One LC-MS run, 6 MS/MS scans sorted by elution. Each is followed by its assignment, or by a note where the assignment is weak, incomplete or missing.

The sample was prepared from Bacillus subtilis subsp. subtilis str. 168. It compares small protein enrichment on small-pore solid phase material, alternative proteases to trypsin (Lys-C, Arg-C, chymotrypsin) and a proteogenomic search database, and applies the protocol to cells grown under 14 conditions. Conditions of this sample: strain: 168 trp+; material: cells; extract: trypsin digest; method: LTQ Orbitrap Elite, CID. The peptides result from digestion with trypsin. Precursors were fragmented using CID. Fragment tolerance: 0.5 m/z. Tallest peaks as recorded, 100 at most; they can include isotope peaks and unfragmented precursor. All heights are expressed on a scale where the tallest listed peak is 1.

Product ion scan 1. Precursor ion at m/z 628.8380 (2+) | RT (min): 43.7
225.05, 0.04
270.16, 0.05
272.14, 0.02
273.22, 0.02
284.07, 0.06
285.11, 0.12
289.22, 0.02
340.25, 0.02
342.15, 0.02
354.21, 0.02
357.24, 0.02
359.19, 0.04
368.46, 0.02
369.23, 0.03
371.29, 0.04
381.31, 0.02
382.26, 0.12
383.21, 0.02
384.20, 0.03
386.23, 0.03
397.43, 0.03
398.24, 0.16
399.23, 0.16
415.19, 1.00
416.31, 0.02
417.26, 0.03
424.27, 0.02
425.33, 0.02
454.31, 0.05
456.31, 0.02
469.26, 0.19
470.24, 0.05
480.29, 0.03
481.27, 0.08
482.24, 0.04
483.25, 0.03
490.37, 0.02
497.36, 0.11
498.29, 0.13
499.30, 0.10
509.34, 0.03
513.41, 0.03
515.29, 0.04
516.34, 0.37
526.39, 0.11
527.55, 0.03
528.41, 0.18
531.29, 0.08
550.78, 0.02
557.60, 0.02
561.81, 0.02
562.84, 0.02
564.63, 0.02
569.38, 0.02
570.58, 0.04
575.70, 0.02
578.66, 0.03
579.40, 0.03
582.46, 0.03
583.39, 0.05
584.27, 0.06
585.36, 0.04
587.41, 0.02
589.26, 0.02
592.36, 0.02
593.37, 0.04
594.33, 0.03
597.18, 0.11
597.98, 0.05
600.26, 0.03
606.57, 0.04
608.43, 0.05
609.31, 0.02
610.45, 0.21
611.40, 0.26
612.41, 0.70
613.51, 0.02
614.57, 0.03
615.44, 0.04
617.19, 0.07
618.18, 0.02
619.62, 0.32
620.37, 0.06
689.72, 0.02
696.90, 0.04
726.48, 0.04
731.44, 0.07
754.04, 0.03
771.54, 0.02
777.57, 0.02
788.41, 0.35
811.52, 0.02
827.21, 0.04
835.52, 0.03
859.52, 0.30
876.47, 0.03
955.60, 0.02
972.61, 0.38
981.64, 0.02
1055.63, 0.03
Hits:
1. [Carbamidomethyl]-VQLAGVTNQNR (prob. 70%)
Precursor neutral mass: 1255.661 Da
Annotated peaks: [(972.61, "y9+"), (788.41, "y7+"), (619.62, "precursor-H2O++"), (859.52, "y8+"), (469.26, "b4+"), (399.23, "y3-H2O+"), (398.24, "b3+"), (498.29, "a5+"), (285.11, "b2+"), (526.39, "b5+"), (531.29, "y4+"), (731.44, "y6+"), (470.24, "b4+ 13C"), (608.43, "b6-NH3+"), (726.48, "b7+"), (417.26, "y3+"), (527.55, "b5+ 13C"), (509.34, "b5-NH3+"), (289.22, "y2+"), (381.31, "b3-NH3+"), (272.14, "y2-NH3+"), (609.31, "b6-NH3+ 13C")]

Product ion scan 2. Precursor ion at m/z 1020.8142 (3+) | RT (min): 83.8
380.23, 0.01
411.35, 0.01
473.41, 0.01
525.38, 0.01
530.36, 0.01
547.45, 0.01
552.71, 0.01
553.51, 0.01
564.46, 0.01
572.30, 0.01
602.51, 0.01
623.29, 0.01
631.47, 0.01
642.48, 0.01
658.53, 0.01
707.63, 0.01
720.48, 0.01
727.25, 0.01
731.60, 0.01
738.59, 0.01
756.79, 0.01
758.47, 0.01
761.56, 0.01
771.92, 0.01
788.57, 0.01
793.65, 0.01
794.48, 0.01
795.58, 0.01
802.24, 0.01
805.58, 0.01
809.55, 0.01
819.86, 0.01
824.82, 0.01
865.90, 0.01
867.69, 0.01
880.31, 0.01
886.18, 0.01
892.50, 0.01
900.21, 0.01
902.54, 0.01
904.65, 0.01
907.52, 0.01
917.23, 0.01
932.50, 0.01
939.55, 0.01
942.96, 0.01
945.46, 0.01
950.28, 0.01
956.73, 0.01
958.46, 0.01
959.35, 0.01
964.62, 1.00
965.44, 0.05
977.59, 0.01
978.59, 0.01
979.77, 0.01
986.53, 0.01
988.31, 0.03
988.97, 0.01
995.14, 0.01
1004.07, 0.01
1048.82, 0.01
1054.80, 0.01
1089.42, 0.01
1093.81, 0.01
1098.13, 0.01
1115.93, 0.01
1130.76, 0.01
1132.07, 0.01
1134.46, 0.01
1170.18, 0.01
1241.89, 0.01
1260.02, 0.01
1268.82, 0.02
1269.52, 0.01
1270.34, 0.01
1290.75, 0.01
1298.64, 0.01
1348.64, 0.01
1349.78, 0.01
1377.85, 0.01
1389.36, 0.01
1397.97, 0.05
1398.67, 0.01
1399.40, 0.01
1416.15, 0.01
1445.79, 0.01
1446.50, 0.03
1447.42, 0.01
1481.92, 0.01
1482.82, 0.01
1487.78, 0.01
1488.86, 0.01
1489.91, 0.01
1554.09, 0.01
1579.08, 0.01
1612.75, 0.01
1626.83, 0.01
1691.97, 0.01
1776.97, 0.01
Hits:
1. VAPPC[Carbamidomethyl]PVYEQC[Carbamidomethyl]GGC[Carbamidomethyl]QLQHLAYSQQLR isolated at M+1 (prob. 55%)
Precursor neutral mass: 3059.421 Da (M+1 peak)
Annotated peaks: no ion series assigned

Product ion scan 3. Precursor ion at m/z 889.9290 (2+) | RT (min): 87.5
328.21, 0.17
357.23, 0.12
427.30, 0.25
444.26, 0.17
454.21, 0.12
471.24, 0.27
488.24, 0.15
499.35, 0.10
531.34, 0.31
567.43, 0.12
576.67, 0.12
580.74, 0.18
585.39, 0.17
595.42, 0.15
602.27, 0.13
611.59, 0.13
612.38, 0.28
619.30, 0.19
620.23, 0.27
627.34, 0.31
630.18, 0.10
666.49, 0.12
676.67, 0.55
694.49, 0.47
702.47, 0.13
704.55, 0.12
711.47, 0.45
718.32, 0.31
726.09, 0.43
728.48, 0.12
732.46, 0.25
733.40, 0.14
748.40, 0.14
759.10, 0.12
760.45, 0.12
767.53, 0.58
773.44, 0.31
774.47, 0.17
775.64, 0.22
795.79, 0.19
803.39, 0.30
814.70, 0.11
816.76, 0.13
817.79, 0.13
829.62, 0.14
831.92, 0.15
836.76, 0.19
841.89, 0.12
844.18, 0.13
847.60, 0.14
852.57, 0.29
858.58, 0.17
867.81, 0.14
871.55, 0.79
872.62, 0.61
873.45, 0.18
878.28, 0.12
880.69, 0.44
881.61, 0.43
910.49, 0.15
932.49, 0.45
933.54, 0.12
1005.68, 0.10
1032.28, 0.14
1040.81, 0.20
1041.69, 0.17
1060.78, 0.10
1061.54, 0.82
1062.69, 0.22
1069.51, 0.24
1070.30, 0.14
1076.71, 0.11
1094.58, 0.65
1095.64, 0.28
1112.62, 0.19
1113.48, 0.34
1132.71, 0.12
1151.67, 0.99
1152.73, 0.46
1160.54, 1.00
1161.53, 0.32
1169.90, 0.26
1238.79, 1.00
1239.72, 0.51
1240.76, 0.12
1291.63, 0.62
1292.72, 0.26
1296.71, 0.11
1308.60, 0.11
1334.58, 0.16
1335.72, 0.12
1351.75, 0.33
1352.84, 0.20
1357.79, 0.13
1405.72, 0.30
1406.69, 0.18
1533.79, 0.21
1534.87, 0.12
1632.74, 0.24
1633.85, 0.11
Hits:
1. [Carbamidomethyl]-RQENFAEEVMNQVK (prob. 35%)
2. RQE[Carbamidomethyl]NFAEEVMNQVK (prob. 20%)
These differ only in where the modification sits.
Precursor neutral mass: 1777.843 Da
Annotated peaks for the first candidate: [(1160.54, "b9+"), (1061.54, "b8+"), (1291.63, "b10+"), (767.53, "b12++"), (932.49, "b7+"), (880.69, "precursor-H2O++"), (1161.53, "b9+ 13C"), (718.32, "y6+"), (531.34, "b8++"), (1405.72, "b11+"), (803.39, "b6+"), (471.24, "b3+"), (1292.72, "b10+ 13C"), (732.46, "b5+"), (1632.74, "b13+"), (1062.69, "b8+ 13C"), (1533.79, "b12+"), (619.30, "y5+"), (1406.69, "b11+ 13C"), (585.39, "b4+"), (488.24, "y4+"), (733.40, "b5+ 13C"), (847.60, "y7+"), (1534.87, "b12+ 13C"), (357.23, "y3-NH3+"), (933.54, "b7+ 13C"), (454.21, "b3-NH3+"), (1633.85, "b13+ 13C"), (1308.60, "y11+")]

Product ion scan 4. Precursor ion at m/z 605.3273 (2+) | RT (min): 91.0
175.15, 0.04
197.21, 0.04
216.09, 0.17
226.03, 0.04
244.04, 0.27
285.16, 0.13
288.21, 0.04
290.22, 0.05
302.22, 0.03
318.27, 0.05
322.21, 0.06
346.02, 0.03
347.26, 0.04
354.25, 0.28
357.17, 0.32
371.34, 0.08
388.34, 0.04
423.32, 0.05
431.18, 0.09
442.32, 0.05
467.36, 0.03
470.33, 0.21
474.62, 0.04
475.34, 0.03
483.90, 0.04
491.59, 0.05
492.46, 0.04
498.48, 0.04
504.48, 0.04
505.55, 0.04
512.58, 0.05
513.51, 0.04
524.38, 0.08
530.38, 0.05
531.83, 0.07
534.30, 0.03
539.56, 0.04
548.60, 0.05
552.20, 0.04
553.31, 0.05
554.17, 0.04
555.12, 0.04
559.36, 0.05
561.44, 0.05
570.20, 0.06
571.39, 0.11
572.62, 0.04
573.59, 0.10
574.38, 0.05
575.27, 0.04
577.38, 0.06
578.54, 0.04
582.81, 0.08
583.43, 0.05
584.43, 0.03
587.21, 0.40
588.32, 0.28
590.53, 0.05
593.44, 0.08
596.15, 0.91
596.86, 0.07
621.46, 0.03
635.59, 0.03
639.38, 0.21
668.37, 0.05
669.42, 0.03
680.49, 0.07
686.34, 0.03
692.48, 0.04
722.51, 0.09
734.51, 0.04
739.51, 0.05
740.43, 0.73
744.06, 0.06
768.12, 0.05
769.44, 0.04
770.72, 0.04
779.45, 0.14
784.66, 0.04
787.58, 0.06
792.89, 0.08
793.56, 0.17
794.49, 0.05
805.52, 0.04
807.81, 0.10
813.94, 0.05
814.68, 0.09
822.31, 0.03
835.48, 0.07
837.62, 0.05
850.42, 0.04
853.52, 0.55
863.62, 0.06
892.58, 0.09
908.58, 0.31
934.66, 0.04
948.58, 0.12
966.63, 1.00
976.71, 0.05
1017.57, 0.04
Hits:
1. [Carbamidomethyl]-SVLLTDTTFR (prob. 65%)
Precursor neutral mass: 1208.640 Da
Annotated peaks: [(966.63, "y8+"), (596.15, "precursor-H2O++"), (740.43, "y6+"), (853.52, "y7+"), (357.17, "b3+"), (244.04, "b2+"), (470.33, "b4+"), (639.38, "y5+"), (216.09, "a2+"), (948.58, "y8-H2O+"), (571.39, "b5+"), (524.38, "y4+"), (835.48, "y7-H2O+"), (322.21, "y2+"), (423.32, "y3+"), (668.37, "b6-H2O+"), (442.32, "a4+"), (175.15, "y1+"), (1017.57, "b9-H2O+"), (769.44, "b7-H2O+"), (686.34, "b6+")]

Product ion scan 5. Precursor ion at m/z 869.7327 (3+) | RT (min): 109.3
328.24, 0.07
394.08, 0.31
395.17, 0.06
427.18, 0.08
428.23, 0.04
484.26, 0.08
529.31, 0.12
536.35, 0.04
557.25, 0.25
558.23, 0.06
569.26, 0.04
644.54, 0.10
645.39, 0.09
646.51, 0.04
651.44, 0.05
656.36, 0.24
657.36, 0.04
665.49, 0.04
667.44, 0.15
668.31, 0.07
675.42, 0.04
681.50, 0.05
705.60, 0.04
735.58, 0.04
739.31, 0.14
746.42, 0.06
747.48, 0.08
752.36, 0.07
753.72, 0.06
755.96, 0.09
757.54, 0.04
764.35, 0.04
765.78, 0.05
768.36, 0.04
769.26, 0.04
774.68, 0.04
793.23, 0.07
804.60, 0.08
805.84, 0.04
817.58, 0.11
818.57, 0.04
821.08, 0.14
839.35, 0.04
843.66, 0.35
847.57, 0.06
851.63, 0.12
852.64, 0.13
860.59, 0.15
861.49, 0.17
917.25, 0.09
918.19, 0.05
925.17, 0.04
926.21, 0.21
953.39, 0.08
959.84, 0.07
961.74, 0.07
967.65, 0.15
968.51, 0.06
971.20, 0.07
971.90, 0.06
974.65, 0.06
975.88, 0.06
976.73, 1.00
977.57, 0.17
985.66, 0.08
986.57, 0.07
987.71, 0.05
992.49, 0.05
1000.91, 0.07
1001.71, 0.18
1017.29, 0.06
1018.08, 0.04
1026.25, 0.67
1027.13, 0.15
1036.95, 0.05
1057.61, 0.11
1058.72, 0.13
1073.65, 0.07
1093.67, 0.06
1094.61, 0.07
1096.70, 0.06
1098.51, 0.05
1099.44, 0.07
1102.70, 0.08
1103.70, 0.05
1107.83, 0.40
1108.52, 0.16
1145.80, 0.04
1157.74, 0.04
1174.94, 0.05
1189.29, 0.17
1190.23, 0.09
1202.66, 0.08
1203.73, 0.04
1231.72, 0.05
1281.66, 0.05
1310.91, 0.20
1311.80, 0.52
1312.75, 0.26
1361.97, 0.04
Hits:
1. [Delta:H(2)C(2)]-FGYYVTESSEHNAEYHPYFIK (prob. 85%)
Precursor mass error: +0.3 ppm
Intensity explained: 43%
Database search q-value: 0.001
Source protein: Alpha-galactosidase (melA, O34645)
Position in protein: 241-261
Protein's organism: Bacillus subtilis
Precursor neutral mass: 2606.176 Da
Annotated peaks: [(976.73, "y16++"), (1026.25, "y17++"), (1107.83, "y18++"), (394.08, "b3+"), (557.25, "b4+"), (656.36, "b5+"), (926.21, "y15++"), (861.49, "y14++"), (1189.29, "y19++"), (967.65, "y7+"), (667.44, "y5+"), (821.08, "b14++"), (739.31, "b6-H2O+"), (852.64, "y14-H2O++"), (529.31, "a4+"), (804.60, "y6+"), (668.31, "y5+ 13C"), (558.23, "b4+ 13C"), (395.17, "b3+ 13C"), (1096.70, "y8+"), (968.51, "y7+ 13C"), (1281.66, "y10+"), (657.36, "b5+ 13C")]

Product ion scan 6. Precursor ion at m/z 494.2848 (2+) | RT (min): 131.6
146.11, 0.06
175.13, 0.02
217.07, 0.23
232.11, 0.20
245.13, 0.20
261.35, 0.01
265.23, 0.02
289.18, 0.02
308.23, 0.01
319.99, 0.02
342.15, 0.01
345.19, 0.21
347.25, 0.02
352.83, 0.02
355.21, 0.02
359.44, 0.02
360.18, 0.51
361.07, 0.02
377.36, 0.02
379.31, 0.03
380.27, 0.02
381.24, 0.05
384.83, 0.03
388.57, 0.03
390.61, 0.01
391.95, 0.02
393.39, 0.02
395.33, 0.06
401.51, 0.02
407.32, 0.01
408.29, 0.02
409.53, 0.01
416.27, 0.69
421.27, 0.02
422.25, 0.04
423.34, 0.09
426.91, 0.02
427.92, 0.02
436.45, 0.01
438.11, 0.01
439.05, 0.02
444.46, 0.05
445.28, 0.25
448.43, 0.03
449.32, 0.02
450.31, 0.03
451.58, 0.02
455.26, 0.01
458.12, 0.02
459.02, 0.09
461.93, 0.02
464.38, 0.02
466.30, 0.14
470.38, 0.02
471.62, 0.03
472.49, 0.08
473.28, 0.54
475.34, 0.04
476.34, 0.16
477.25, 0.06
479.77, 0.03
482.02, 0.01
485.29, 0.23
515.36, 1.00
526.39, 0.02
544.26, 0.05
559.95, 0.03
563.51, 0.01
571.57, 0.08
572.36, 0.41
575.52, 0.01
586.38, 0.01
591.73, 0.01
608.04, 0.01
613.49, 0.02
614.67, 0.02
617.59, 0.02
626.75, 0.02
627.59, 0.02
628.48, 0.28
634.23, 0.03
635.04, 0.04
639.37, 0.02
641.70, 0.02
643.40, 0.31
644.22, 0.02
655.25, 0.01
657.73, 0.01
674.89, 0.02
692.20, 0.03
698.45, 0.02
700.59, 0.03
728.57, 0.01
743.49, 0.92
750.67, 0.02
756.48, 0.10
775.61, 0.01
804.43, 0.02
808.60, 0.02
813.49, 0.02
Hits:
1. [Delta:H(2)C(2)]-AFDIVAIGR (prob. 90%)
Precursor mass error: +0.1 ppm
Intensity explained: 72%
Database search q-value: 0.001
Source protein: 5-dehydro-2-deoxygluconokinase (iolC, P42414)
Position in protein: 10-18
Protein's organism: Bacillus subtilis
Precursor neutral mass: 986.555 Da
Annotated peaks: [(515.36, "y5+"), (743.49, "y7+"), (416.27, "y4+"), (473.28, "b4+"), (360.18, "b3+"), (572.36, "b5+"), (643.40, "b6+"), (628.48, "y6+"), (445.28, "a4+"), (217.07, "a2+"), (485.29, "precursor-H2O++"), (345.19, "y3+"), (245.13, "b2+"), (232.11, "y2+"), (756.48, "b7+"), (813.49, "b8+"), (644.22, "b6+ 13C"), (361.07, "b3+ 13C")]